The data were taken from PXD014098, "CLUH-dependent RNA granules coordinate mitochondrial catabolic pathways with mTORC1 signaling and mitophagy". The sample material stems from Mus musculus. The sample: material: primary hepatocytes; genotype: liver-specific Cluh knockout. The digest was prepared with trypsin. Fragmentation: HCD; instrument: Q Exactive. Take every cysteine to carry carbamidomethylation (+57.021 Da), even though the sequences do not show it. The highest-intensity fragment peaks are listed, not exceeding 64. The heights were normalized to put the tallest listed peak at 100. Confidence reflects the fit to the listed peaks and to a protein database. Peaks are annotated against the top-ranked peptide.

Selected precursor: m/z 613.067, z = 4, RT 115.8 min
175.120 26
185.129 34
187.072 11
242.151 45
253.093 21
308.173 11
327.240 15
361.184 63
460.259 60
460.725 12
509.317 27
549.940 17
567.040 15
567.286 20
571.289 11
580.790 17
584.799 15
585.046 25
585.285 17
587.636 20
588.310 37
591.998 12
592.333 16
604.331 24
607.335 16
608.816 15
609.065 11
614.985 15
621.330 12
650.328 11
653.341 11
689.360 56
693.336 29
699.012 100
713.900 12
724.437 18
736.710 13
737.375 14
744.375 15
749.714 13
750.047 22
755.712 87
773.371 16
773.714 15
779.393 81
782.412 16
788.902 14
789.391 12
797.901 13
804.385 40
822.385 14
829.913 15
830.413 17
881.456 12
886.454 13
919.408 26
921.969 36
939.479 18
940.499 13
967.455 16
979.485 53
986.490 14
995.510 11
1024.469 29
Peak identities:
y1	175.120
y3	361.184
y4	460.259
y5	588.310
y6	689.360
y7	804.385
y8	967.455
y9	1024.469
y13^2	773.371
y14^2	829.913
y15^2	886.454
y16^2	921.969
y16^3	614.985
y17^2	979.485
y18^3	699.012
y19^3	736.710
y20^3	755.712
y20^4	567.040
y21^3	779.393
y21^4	584.799
b2	185.129
b3	242.151
b16^3	587.636
b18^2	995.510
y5-17	571.289
b18-18^2	986.490
precursor-17^4	608.816
internal DA	187.072
internal HD	253.093
internal GLH	308.173
y20^4 isotope	567.286
y21^4 isotope	585.046
precursor-17^4 isotope	609.065
y14^2 isotope	830.413
What it could be:
- LAGLHDAILRMPHGYDTQVGER [very high]
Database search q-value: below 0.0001 | Species: Mus musculus | Measured neutral mass: 2448.239 Da | Residues whose order the peaks leave open: R10-H13, G20-E21